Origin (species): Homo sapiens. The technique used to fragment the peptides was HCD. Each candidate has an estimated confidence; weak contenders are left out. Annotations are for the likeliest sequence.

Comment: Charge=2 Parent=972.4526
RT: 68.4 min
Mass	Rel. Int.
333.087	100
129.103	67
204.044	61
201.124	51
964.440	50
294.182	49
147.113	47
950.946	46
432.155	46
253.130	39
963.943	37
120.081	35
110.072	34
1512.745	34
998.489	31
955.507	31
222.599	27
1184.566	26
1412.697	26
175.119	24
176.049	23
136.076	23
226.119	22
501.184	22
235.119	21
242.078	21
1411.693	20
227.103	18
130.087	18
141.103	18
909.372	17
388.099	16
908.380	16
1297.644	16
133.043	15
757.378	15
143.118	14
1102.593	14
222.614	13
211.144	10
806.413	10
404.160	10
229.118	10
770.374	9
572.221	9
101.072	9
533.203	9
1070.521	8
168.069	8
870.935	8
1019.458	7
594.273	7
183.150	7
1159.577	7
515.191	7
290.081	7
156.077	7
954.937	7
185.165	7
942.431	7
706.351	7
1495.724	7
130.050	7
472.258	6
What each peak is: 147.113 y1 +K; 294.182 y2 +F; 955.507 y7; 1070.521 y8 +D; 1184.566 y9 +N; 1297.644 y10 +L; 1411.693 y11 +N; 706.351 y11^2+; 1512.745 y12 +T; 806.413 y13^2+ +V; 870.935 y14^2+ +E; 204.044 b1 +[Carbamyl]-C[Carbamidomethyl]; 333.087 b2 +E; 432.155 b3 +V; 533.203 b4 +T; 129.103 y1-18; 130.087 y1-17; 1495.724 y12-17; 515.191 b4-18; 176.049 a1; 404.160 a3; 963.943 precursor-17^2+; 201.124 VT internal; 229.118 EV internal; 120.081 imm F; 133.043 imm C(cam); 136.076 imm Y; 964.440 precursor-17^2+ isotope; 1412.697 y11 isotope
Peptide: [Carbamyl]-C[Carbamidomethyl]EVTNLNDYRENVFK, 0.99
PTMs: carbamylation on the N-terminus and carbamidomethylation on C1 | Molecular formula: C82H126N24O29S | Calculated mass: 1942.8843 Da | Intensity explained: 61% | Bond coverage: 10 of 14 | Source protein: Acidic leucine-rich nuclear phosphoprotein 32 family member A (ANP32A, P39687) | Protein's organism: Homo sapiens | Precursor neutral mass: 1942.891 Da